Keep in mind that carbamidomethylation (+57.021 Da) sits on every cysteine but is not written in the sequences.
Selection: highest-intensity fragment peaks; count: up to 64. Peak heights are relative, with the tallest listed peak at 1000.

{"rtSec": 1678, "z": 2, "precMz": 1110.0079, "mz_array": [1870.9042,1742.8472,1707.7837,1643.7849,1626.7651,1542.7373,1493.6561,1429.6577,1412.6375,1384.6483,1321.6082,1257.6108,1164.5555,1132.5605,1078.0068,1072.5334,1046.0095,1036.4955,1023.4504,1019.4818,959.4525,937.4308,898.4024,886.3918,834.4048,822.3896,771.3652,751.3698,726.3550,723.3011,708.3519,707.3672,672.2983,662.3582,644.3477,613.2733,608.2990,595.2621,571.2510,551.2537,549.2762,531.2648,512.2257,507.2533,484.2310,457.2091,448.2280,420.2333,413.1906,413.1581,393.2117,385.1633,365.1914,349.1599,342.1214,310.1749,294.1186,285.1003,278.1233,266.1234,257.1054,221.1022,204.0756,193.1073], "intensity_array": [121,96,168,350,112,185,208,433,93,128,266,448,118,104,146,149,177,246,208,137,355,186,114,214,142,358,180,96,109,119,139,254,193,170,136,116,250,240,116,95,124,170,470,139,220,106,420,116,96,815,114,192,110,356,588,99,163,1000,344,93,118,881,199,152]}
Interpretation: M[+15.9949]HGAVTLGDGGALHDVTNM[+15.9949]YK (99%)
Calculated monoisotopic mass: 2218.0147 Da; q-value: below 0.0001; From protein: Aminopeptidase (Fjoh_1152, A5FKT5); Residues: 109-129; Species: Flavobacterium johnsoniae; Order not fixed by the main ion series: G8-D9, G10-L13, Y20-K21
Matched peaks: 221.1022 is b2-CH4SO; 257.1054 is a2; 266.1234 is int(HGA); 278.1233 is b3-CH4SO; 285.1003 is b2; 310.1749 is y2; 342.1214 is b3; 349.1599 is b4-CH4SO; 365.1914 is int(HGAV); 385.1633 is a4; 393.2117 is y3-CH4SO; 413.1581 is b4; 448.2280 is b5-CH4SO; 457.2091 is y3; 484.2310 is a5; 507.2533 is y4-CH4SO; 512.2257 is b5; 549.2762 is b6-CH4SO; 571.2510 is y4; 595.2621 is b6-H2O; 608.2990 is y5-CH4SO; 613.2733 is b6; 662.3582 is b7-CH4SO; 672.2983 is y5; 707.3672 is y6-CH4SO; 708.3519 is b7-H2O; 726.3550 is b7; 771.3652 is y6; 822.3896 is y7-CH4SO; 834.4048 is b9-CH4SO; 886.3918 is y7; 898.4024 is b9; 959.4525 is y19-NH3++; 1019.4818 is b12-CH4SO; 1023.4504 is y8; 1036.4955 is y20++; 1072.5334 is y9-CH4SO; 1078.0068 is precursor-CH4SO++; 1132.5605 is b13-CH4SO; 1257.6108 is y12-CH4SO; 1321.6082 is y12; 1384.6483 is b15-CH4SO; 1429.6577 is y14-CH4SO; 1493.6561 is y14; 1542.7373 is y15-CH4SO; 1643.7849 is y16-CH4SO; 1707.7837 is y16

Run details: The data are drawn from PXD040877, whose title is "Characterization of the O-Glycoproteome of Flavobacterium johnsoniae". The sample comes from Flavobacterium johnsoniae UW101. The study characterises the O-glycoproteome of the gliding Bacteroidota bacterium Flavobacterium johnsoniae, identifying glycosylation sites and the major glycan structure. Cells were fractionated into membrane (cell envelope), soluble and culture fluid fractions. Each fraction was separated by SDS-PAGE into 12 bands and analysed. Conditions of this sample: strain: UW101; material: soluble fraction; extract: SDS-PAGE gel bands, trypsin digest. The proteins underwent trypsin digestion. Spectra were acquired on Orbitrap Fusion Lumos.